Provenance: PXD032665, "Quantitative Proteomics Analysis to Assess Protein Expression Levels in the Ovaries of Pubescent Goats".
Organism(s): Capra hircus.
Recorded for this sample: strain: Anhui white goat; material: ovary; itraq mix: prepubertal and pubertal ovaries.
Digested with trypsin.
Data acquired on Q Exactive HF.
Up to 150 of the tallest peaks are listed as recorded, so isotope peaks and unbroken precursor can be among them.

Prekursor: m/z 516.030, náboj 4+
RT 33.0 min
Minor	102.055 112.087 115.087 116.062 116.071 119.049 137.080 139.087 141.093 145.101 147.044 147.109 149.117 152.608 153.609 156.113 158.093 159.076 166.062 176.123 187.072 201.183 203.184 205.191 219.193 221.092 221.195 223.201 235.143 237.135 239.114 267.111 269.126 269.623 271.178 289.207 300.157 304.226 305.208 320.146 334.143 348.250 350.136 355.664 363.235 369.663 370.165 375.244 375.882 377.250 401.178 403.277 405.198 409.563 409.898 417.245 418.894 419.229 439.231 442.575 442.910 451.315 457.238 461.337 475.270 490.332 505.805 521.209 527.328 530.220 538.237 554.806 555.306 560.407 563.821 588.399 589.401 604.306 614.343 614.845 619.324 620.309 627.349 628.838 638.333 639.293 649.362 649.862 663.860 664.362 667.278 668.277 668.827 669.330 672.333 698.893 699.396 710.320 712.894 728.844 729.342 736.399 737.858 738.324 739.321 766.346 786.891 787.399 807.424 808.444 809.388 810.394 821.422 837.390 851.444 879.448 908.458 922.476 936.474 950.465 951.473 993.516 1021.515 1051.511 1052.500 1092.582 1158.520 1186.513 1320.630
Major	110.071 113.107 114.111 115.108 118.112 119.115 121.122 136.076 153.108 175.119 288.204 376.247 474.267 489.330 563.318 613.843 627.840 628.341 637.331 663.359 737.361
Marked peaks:
136.076,imm Y
376.247,b1
474.267,y4
110.071,imm H
637.331,y5
288.204,y2
627.840,b8^2+
489.330,b2
175.119,y1
121.122,tag reporter
119.115,tag reporter
113.107,tag reporter
628.341,b8^2+ iso1
118.112,tag reporter
114.111,tag reporter
663.359,b9^2+
115.108,tag reporter
563.318,b7^2+
737.361,y12^2+
588.399,b3
271.178,y2-NH3
638.333,y5 iso1
418.894,b8^3+
663.860,b9^2+ iso1
737.858,y12^2+ iso1
158.093,y1-NH3
668.827,y11^2+
377.250,b1 iso1
461.337,a2
102.055,imm E
554.806,b7-NH3^2+
475.270,y4 iso1
350.136,internal-YGE
289.207,y2 iso1
563.821,b7^2+ iso1
375.882,b7^3+
736.399,y6
221.092,internal-YG
112.087,imm R-NH3
604.306,y10^2+
628.838,b8^2+ iso2
490.332,b2 iso1
936.474,y8
786.891,y13^2+
137.080,imm Y iso1
620.309,y5-NH3
187.072,internal-GE
619.324,y5-H2O
538.237,internal-HERD
419.229,b8^3+ iso1
457.238,y4-NH3
442.575,b9^3+
417.245,y3
267.111,internal-HE
1051.511,y9
401.178,internal-ERD
669.330,y11^2+ iso1
664.362,b9^2+ iso2
787.399,y13^2+ iso1
363.235,b4^2+
530.220,internal-ERDE
237.135,internal-VH
505.805,b6^2+
239.114,internal-HE-CO
560.407,a3
300.157,internal-EAV
589.401,b3 iso1
555.306,b7-NH3^2+ iso1
442.910,b9^3+ iso1
159.076,internal-GE-CO
712.894,b10^2+
729.342,y12-NH3^2+ iso1
176.123,y1 iso1
728.844,y12-NH3^2+
Plausible peptides: {"[+304.2054]-ALVHERDEAVYGELR": "high, 99%"}
Calculated mass: 2060.0958 Da; Explained intensity: 73%; Bond coverage: 14 of 14; Taxon: Capra hircus; Stretches of unproven order: none